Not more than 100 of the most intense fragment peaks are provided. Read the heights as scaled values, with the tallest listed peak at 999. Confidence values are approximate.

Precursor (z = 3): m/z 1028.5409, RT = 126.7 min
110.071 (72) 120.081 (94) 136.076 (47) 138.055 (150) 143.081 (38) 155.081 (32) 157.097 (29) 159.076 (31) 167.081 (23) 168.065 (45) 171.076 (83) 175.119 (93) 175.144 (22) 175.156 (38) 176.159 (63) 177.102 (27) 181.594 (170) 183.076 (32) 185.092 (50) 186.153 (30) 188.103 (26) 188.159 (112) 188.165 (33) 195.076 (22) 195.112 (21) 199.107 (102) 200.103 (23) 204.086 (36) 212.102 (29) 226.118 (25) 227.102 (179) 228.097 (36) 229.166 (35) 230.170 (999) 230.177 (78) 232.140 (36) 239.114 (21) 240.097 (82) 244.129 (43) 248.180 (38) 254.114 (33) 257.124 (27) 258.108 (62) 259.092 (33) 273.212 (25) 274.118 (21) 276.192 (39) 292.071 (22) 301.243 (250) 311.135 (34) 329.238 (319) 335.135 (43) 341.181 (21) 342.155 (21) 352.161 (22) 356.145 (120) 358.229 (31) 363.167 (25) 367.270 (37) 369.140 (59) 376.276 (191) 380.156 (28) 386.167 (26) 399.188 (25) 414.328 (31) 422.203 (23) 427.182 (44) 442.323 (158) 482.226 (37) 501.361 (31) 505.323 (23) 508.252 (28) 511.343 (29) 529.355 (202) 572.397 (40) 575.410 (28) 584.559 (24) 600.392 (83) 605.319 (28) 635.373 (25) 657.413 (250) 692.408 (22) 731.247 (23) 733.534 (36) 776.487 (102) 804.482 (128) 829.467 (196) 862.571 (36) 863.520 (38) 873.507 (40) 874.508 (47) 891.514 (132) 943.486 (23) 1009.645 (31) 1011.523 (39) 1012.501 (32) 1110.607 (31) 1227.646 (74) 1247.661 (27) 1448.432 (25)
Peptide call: [TMT6plex]-VLSAGFSPEEAQQQDEEFEK[TMT6plex]K[TMT6plex]
ID confidence: 99%
Error: -1.9 ppm
Matched intensity: 51%
Bond coverage: 11 of 20
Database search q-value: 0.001
Neutral mass: 3082.601 Da
Stretches of unproven order: P8-E17
Assigned peaks: 376.276 is y1, 733.534 is y2, 367.270 is y2++, 862.571 is y3, 1009.645 is y4, 505.323 is y4++, 329.238 is b1, 442.323 is b2, 529.355 is b3, 600.392 is b4, 657.413 is b5, 804.482 is b6, 891.514 is b7, 511.343 is b3-H2O, 873.507 is b7-H2O, 301.243 is a1, 414.328 is a2, 501.361 is a3, 572.397 is a4, 776.487 is a6, 863.520 is a7, 356.145 is PEE internal, 363.167 is SAGF internal, 427.182 is PEEA internal, 120.081 is immonium F, 230.170 is intact tag

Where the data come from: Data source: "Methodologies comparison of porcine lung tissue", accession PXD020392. This sample is of Sus scrofa domesticus origin. Recorded for this sample: material: lung tissue; tmt mix: control and hydrogen sulfide inhalation lung samples; fraction: fraction 4. Proteins were proteolysed with trypsin. Instrument used: Orbitrap Fusion Lumos. Fragmentation used: HCD.